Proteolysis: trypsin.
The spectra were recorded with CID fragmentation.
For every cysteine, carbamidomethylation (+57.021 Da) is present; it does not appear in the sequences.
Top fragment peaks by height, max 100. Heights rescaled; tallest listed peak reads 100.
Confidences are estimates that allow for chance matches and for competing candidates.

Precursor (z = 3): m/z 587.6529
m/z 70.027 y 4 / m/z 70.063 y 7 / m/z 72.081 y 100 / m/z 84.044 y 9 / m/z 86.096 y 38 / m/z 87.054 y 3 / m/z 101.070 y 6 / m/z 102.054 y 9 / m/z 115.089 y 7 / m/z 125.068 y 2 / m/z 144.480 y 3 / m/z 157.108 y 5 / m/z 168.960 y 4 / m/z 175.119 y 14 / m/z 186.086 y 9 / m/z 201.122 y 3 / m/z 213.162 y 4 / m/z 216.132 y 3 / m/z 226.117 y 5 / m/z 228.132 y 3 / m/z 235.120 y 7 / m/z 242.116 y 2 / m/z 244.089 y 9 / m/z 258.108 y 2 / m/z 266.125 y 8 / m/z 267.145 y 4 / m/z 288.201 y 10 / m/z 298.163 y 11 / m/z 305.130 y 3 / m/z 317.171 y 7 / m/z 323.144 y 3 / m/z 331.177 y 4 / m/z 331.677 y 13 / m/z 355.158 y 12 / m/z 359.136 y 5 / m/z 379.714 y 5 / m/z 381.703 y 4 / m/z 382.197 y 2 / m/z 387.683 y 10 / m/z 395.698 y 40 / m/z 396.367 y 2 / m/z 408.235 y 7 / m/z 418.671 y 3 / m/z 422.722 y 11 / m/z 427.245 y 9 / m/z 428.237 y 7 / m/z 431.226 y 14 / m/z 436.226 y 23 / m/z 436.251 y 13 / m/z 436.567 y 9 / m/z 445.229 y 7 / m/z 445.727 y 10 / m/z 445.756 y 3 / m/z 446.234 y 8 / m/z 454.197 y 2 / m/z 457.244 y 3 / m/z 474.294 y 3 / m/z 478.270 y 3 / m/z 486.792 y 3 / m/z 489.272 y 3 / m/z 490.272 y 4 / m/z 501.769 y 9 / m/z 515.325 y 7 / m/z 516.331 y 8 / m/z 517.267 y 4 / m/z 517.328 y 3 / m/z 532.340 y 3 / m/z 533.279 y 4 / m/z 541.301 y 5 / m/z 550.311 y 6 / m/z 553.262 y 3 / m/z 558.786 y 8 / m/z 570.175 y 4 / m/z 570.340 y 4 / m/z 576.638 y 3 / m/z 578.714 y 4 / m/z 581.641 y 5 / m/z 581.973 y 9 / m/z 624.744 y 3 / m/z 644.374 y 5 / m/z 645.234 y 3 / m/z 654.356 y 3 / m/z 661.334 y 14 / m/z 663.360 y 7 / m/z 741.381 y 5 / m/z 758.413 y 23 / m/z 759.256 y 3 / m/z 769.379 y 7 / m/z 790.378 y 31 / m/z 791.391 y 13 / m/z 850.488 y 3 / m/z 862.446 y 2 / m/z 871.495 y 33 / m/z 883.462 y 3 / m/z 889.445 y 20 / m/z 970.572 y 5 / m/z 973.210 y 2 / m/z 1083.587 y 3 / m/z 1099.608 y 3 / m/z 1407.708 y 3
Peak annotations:
175.119: y1
288.201: y2
515.325: y4
644.374: y5
758.413: y6
379.714: y6++
871.495: y7
436.251: y7++
970.572: y8
1099.608: y9
550.311: y9++
266.125: b2
323.144: b3
436.226: b4
533.279: b5
267.145: b5++
661.334: b6
331.177: b6++
790.378: b7
395.698: b7++
889.445: b8
445.229: b8++
501.769: b9++
558.786: b10++
157.108: y1-H2O
741.381: y6-NH3
427.245: y7-H2O++
541.301: y9-H2O++
654.356: y11-NH3++
305.130: b3-H2O
408.235: a4
581.641: p-NH3+++
186.086: internal QG
226.117: internal PQ
228.132: internal LN
244.089: internal NE
258.108: internal QE
355.158: internal PQE
70.063: immonium P
72.081: immonium V
84.044: immonium E-H2O
86.096: immonium L/I
87.054: immonium N
101.070: immonium Q
102.054: immonium E
331.677: b6++ isotope
445.727: b8++ isotope
516.331: y4 isotope
581.973: p-NH3+++ isotope
Assignment: HQGLPQEVLNENLLR picked at isotope +1
Match confidence: 0.90
Elemental formula: C76H126N24O24
Intensity explained: 72%
Cleavages seen: 12 of 14